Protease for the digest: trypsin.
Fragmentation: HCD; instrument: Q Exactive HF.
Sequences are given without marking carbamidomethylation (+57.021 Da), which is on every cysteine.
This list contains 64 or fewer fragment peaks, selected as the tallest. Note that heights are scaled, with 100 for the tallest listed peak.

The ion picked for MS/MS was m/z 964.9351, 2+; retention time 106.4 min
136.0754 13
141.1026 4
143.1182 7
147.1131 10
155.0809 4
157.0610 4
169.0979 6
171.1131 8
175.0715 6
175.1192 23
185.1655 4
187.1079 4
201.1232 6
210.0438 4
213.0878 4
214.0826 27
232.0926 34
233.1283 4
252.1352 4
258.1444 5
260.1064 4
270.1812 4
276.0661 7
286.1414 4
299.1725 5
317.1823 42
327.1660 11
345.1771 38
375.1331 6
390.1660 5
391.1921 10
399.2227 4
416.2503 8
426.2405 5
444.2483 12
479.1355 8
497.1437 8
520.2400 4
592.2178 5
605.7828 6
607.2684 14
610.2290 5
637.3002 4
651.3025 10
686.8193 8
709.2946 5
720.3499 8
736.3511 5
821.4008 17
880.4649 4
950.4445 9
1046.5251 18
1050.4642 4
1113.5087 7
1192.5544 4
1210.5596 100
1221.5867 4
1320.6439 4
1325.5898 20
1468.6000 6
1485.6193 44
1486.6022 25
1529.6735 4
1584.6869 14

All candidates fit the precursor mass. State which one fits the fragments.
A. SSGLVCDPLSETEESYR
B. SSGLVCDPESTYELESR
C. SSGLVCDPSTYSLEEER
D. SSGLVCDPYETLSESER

Option D: SSGLVCDPYETLSESER. A count of matched b and y ions gives 11 for A, 12 for B, 11 for C and 17 for D.

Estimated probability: 99%
Assignments: y1 (175.1192), y3 (391.1921), y4 (520.2400), y5 (607.2684), y6 (720.3499), y7 (821.4008), y8 (950.4445), y9 (1113.5087), y10 (1210.5596), y10++ (605.7828), y11 (1325.5898), y12 (1485.6193), y13 (1584.6869), b2 (175.0715), b3 (232.0926), b4 (345.1771), b5 (444.2483), y10-H2O (1192.5544), y12-NH3 (1468.6000), b2-H2O (157.0610), b3-H2O (214.0826), b4-H2O (327.1660), a4 (317.1823), a5 (416.2503), int(GL-CO) (143.1182), int(GL) (171.1131), int(LS) (201.1232), int(DP) (213.0878), int(SGL) (258.1444), int(VC) (260.1064), int(GLV) (270.1812), int(CD) (276.0661), int(VCD) (375.1331), int(PYE) (390.1660), Imm-Y (136.0754)